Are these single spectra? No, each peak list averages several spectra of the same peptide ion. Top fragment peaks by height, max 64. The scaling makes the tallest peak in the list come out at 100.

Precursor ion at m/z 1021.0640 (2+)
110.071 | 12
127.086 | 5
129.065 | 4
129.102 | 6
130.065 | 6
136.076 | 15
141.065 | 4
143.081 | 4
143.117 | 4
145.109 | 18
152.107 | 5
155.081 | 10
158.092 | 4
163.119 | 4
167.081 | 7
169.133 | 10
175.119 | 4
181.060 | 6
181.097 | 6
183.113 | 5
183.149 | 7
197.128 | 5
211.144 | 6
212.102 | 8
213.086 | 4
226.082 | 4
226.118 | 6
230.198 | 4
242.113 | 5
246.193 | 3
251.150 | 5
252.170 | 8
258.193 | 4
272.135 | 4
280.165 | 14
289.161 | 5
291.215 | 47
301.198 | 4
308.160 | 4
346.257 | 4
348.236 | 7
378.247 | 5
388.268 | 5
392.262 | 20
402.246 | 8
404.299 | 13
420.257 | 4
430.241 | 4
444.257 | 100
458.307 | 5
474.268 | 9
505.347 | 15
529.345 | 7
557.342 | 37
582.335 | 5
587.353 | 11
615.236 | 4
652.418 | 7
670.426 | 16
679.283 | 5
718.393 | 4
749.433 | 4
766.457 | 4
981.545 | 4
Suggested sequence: (+144.10)-LADIIFNESQNFLTK(+144.10) (0.99)
PTMs: an iTRAQ 4-plex tag on the N-terminus and an iTRAQ 4-plex tag on K15; Calculated monoisotopic mass: 2040.1135 Da; Share of listed intensity explained: 48%; Cleavages seen: 10 of 14
Assignments: 145.109 (whole tag), 230.198 (a1+), 258.193 (b1+), 291.215 (y1+), 392.262 (y2+), 444.257 (b3+), 505.347 (y3+), 529.345 (a4+), 557.342 (b4+), 652.418 (y4+), 670.426 (b5+), 749.433 (y5-NH3+), 766.457 (y5+), 981.545 (y7+)

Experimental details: The sample was prepared from Plasmodium falciparum. These are HCD spectra.